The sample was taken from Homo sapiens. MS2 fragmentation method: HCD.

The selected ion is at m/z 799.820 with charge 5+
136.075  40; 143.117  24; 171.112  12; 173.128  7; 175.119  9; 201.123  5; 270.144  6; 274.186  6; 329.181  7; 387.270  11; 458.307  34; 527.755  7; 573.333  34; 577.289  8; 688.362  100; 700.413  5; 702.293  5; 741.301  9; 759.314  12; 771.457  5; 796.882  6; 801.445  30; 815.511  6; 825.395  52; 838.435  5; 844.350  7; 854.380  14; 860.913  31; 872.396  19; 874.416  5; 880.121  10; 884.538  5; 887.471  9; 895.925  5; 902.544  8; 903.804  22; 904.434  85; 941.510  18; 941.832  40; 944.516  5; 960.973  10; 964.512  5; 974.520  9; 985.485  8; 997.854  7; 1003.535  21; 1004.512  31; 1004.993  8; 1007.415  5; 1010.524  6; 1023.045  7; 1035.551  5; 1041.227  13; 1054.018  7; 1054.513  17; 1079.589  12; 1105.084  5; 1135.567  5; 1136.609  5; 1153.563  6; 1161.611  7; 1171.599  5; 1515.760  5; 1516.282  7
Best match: GLGTDEDAIISVLAYRNTAQRQEIRTAYKSTIGRDL
Confidence: possible, 60%
Peak assignments:
| m/z | ion |
|---|---|
| 136.075 | immonium Y |
| 573.333 | y5 |
| 143.117 | a2 |
| 872.396 | b9 |
| 1054.513 | b11-H2O |
| 854.380 | b9-H2O |
| 1079.589 | y28+++ |
| 759.314 | b8 |
| 171.112 | b2 |
| 741.301 | b8-H2O |
| 985.485 | b10 |
| 329.181 | b4 |
| 1153.563 | b12-H2O |
| 1035.551 | y9-NH3 |